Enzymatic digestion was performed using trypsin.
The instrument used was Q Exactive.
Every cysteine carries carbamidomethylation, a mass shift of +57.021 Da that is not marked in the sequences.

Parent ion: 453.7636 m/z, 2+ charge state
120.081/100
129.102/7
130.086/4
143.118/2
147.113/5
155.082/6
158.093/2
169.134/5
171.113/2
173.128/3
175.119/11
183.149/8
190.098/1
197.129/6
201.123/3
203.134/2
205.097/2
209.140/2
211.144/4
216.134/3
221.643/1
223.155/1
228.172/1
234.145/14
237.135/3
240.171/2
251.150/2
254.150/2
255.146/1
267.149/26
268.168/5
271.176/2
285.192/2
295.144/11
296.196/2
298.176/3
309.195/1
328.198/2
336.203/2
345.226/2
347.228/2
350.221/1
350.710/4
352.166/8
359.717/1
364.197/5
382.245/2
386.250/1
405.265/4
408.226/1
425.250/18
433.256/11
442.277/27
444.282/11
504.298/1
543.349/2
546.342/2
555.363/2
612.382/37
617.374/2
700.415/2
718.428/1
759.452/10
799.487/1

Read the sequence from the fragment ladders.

Since the precursor at m/z 453.7636 has charge 2+, its neutral mass is 905.513 Da.

y ladder, starting at 19.018 for water plus a proton, read from the C-terminus:
y1 175.119: +156.101 = R
y3 345.226: +170.107 = a gap (could be A + V, or G + L/I, in either order)
y4 442.277: +97.051 = P
y5 555.363: +113.086 = L/I
y6 612.382: +57.019 = G
y7 759.452: +147.070 = F
Subtracting the last y ion from MH+: 147.07 = F

b ions read from the N-terminal end; the starting point is a proton (1.007):
b2 295.144: +294.137 = tentatively F + F
b3 352.166: +57.022 = G

Combined: FFGLP[gap 170.107]R. These steps give only the mass of each gap. Any L could be I.

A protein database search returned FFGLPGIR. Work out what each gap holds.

Gap 170.107 -> GI (170.106)
Peptide mass: 905.512 Da (calculated).

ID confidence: very high, 99%
Marked peaks: imm(F) 120.081; int GL-CO 143.118; int PG 155.082; y1-NH3+ 158.093; int GL 171.113; y1+ 175.119; int LP-CO 183.149; int FG 205.097; int LP 211.144; y4++ 221.643; a2+ 267.149; int GLP 268.168; y2-NH3+ 271.176; b2+ 295.144; y3-NH3+ 328.198; y3+ 345.226; b3+ 352.166; y4-NH3+ 425.250; y4+ 442.277; y5+ 555.363; y6+ 612.382; y7+ 759.452